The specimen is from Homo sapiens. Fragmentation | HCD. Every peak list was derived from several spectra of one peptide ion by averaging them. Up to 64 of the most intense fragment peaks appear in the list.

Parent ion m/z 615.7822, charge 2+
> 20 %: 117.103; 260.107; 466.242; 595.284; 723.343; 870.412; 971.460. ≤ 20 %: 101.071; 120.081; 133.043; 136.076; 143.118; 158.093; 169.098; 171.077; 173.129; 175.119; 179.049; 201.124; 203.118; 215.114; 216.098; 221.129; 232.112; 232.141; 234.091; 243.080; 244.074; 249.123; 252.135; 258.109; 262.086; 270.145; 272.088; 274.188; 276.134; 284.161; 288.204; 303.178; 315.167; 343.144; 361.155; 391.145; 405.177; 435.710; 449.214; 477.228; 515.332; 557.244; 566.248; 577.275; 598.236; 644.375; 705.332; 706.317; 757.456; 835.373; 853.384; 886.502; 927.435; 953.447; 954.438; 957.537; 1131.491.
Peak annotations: 971.460 [y(8)], 870.412 [y(7)], 723.343 [y(6)], 260.107 [b(2)], 595.284 [y(5)], 466.242 [y(4)], 232.112 [a(2)], 175.119 [y(1)], 303.178 [y(3)], 120.081 [imm. F], 706.317 [y(6)-NH3], 1131.491 [y(9)], 232.141 [y(2)], 477.228 [y(8)-H2O++], 133.043 [imm. C(cam)], 262.086 [internal-C(cam)T], 361.155 [b(3)], 136.076 [imm. Y], 343.144 [b(3)-H2O], 234.091 [internal-C(cam)T-CO], 221.129 [internal-TF-CO], 954.438 [y(8)-NH3], 705.332 [y(6)-H2O], 566.248 [y(9)++], 276.134 [internal-FQ], 244.074 [internal-C(cam)T-H2O], 101.071 [imm. Q], 577.275 [y(5)-H2O], 557.244 [y(9)-H2O++], 953.447 [y(8)-H2O], 258.109 [internal-QE], 158.093 [y(1)-NH3], 853.384 [y(7)-NH3], 249.123 [internal-TF], 435.710 [y(7)++], 449.214 [y(4)-NH3], 405.177 [internal-FQE], 215.114 [y(2)-NH3]
Ranking:
1. VC(cam)TFQEYAGR, 99%
Modifications: carbamidomethylation on C2
Theoretical neutral mass: 1229.5499 Da
Share of listed intensity explained: 76%
Protein: Protein S100-A3 (S100A3, P33764)
Protein positions: 13-22
Species: Homo sapiens
Order not fixed by the main ion series: none